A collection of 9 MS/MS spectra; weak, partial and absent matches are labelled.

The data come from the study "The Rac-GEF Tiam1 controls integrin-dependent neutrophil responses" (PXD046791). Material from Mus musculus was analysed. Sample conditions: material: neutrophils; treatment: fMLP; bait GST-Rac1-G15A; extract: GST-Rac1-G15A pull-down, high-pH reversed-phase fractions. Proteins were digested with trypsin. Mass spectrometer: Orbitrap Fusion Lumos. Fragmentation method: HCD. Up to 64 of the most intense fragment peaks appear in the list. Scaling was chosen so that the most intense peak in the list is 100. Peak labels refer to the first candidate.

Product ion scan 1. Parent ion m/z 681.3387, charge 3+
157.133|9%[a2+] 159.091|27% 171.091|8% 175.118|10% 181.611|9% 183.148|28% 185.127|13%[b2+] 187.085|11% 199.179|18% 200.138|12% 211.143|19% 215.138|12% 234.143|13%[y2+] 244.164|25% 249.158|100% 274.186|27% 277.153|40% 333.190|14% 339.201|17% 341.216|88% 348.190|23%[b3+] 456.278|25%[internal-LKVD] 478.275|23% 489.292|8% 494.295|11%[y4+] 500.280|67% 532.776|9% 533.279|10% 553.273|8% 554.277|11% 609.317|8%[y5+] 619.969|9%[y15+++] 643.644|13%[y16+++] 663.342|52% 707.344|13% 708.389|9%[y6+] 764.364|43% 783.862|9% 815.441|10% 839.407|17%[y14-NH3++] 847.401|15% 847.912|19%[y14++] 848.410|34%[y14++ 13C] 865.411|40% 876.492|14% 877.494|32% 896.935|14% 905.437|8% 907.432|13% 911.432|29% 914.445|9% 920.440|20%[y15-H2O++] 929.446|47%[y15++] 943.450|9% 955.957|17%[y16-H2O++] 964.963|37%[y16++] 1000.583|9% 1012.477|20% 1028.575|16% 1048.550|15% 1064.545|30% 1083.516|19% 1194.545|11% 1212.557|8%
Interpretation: IAYSKDFETLKVDFLSK with a calcium ion in place of two protons (+37.947 Da) (unlocalised)
Estimated confidence: 90%
Other candidates: none

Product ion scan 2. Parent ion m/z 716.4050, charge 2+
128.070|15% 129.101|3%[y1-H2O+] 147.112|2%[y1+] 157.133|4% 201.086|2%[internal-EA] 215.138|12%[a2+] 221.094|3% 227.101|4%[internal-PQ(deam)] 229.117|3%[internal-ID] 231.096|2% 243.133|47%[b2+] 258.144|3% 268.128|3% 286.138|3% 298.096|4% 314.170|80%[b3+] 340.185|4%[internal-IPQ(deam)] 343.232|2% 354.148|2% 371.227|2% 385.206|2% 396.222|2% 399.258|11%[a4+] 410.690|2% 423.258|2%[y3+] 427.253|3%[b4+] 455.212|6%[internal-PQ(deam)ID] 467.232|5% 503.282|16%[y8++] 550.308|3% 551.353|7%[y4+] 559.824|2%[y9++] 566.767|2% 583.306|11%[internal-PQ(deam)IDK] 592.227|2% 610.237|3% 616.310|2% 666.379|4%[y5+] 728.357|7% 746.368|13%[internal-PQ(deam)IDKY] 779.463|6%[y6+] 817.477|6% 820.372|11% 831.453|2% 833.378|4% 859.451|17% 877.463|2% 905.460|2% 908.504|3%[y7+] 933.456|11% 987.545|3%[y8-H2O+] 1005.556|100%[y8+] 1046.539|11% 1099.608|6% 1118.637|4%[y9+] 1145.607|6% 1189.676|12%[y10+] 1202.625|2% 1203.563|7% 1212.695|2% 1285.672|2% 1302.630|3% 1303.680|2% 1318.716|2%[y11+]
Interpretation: IEAIPQ(deam)IDKYLK
Estimated confidence: 99%
Other candidates: none

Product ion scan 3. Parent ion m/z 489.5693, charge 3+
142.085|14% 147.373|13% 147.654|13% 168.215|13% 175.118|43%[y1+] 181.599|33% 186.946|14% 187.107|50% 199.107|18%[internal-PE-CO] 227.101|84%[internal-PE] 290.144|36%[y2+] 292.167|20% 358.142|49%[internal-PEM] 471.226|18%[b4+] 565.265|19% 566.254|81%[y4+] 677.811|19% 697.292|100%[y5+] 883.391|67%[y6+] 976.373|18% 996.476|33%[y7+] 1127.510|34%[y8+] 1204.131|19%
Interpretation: LPEMLK(cm)MFEDR
Estimated confidence: 75%
Other candidates: none

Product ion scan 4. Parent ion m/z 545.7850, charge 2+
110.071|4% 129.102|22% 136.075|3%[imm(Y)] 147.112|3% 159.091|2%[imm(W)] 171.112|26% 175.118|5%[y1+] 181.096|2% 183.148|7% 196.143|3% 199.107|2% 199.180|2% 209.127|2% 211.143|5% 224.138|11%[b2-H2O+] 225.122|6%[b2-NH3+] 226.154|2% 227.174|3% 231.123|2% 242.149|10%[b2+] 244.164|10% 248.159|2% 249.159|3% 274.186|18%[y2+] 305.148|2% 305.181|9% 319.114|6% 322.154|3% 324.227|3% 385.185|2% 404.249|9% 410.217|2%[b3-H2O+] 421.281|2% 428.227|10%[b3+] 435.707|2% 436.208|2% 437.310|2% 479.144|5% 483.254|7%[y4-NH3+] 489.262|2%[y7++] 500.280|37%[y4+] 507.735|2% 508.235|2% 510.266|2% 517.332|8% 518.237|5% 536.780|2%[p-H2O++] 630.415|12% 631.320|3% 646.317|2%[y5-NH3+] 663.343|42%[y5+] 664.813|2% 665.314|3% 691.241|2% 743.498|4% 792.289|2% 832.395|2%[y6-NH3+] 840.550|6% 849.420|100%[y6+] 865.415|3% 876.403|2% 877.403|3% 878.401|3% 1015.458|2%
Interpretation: (ac)-AKWYPEVR
Estimated confidence: 75%
Other candidates: AK(ac)WYPEVR (15%)
The site of the modification is ambiguous.

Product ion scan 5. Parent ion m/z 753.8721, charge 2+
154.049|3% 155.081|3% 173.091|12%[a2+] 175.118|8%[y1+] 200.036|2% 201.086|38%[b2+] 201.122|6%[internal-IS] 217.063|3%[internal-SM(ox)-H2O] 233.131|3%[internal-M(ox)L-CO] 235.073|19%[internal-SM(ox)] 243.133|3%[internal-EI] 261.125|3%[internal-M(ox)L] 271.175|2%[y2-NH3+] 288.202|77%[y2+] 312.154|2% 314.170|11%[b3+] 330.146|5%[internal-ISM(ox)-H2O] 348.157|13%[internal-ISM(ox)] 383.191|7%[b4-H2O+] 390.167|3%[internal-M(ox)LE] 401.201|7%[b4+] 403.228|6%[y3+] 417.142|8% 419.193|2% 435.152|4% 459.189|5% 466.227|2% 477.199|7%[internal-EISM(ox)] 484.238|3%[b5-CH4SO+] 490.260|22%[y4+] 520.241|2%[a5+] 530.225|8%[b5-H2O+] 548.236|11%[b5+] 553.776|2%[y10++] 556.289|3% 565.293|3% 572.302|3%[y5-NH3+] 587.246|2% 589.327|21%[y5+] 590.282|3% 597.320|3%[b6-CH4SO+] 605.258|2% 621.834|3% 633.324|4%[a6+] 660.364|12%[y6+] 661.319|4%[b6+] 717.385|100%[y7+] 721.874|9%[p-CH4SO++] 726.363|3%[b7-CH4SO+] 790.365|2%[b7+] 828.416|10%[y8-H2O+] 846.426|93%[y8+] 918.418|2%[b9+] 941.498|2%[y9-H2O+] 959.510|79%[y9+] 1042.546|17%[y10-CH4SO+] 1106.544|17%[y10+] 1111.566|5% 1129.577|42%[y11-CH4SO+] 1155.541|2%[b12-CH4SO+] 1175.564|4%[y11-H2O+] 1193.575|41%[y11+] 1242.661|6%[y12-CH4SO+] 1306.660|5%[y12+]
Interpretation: AEISM(ox)LEGAVSDIR
Estimated confidence: 75%
Other candidates: none

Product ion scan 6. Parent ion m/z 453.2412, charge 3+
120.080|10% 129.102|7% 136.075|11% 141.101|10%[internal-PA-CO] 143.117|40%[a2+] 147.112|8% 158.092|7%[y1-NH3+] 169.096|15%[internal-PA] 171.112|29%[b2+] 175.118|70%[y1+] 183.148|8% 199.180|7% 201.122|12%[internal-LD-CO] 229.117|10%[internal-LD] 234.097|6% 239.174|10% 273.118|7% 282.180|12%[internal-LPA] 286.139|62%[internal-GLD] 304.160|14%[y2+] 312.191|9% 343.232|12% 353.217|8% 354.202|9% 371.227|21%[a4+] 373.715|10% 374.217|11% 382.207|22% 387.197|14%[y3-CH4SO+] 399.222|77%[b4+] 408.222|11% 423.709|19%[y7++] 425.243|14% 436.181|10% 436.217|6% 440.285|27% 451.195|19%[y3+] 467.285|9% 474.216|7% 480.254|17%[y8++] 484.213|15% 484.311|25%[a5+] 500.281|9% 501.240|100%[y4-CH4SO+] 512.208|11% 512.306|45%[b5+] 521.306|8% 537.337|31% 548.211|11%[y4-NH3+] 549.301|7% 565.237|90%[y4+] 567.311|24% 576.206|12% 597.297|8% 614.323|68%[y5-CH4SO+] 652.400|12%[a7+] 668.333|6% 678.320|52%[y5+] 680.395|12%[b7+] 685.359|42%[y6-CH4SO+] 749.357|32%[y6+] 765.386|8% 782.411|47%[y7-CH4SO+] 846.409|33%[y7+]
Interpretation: IGLDLPALNM(ox)Q(deam)R
Estimated confidence: 98%
Other candidates: none

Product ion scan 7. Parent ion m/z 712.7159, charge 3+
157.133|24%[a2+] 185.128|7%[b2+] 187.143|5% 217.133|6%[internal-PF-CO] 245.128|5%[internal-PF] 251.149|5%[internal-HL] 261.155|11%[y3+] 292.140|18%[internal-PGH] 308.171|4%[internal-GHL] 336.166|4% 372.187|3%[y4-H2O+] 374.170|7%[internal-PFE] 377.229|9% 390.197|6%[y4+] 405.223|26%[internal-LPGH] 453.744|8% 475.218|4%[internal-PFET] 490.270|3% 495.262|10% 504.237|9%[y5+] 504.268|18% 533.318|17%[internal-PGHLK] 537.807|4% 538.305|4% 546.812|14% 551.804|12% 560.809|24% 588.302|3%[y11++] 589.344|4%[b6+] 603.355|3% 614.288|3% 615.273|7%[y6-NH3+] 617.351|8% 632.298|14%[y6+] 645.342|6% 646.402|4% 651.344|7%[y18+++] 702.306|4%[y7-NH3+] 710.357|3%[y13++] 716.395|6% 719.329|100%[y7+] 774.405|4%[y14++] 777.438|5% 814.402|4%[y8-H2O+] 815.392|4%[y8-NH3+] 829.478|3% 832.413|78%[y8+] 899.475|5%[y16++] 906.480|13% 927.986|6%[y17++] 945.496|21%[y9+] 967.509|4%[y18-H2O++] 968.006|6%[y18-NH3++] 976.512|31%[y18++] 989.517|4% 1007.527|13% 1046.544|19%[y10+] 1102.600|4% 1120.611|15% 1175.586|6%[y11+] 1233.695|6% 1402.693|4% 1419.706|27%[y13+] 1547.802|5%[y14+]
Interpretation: ALPGHLKPFETLLSQNQ(deam)GGK
Estimated confidence: 95%
Other candidates: none

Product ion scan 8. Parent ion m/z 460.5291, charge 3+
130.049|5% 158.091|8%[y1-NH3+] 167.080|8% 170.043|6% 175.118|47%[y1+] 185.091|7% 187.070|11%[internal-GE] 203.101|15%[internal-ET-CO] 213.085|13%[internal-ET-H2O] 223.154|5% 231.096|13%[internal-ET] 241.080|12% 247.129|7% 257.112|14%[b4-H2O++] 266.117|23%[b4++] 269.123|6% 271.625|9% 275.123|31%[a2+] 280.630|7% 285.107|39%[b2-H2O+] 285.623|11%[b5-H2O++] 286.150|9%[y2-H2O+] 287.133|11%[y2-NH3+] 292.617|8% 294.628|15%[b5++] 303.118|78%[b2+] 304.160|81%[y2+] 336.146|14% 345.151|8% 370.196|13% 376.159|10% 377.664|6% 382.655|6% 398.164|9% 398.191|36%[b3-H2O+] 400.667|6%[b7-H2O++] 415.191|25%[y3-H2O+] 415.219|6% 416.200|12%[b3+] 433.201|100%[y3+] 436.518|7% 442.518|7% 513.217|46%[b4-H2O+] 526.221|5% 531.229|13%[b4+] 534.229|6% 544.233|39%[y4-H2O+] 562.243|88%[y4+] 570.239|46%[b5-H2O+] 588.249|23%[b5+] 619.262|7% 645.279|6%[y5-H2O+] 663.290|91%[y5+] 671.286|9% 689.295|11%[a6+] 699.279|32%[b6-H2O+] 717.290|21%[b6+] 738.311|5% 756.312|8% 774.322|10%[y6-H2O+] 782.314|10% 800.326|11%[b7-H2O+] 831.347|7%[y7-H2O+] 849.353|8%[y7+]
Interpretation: (fo)-HHLDGETEEER
Estimated confidence: 90%
Other candidates: none

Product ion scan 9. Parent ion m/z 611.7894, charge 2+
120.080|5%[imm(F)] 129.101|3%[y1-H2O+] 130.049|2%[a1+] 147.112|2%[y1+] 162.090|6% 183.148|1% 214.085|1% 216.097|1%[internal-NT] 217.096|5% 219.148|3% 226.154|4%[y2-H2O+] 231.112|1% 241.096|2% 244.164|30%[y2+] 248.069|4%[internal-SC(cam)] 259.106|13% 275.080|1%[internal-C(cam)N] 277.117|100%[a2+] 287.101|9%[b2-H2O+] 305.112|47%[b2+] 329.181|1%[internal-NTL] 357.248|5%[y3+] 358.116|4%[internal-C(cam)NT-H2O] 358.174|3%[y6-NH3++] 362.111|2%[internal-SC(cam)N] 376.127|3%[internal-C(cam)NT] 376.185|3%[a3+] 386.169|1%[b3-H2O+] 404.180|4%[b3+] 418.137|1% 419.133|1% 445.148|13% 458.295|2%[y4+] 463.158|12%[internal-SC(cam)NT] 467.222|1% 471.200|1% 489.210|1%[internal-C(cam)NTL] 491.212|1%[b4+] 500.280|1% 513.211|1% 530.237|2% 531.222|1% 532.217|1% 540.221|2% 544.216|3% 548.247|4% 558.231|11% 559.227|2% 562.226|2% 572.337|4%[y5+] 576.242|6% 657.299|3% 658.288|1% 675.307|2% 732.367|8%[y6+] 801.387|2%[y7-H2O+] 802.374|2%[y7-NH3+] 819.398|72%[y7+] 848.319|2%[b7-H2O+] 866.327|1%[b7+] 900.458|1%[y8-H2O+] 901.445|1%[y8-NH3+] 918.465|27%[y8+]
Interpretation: (ac)-DFVSC(cam)NTLPK
Estimated confidence: 60%
Other candidates: none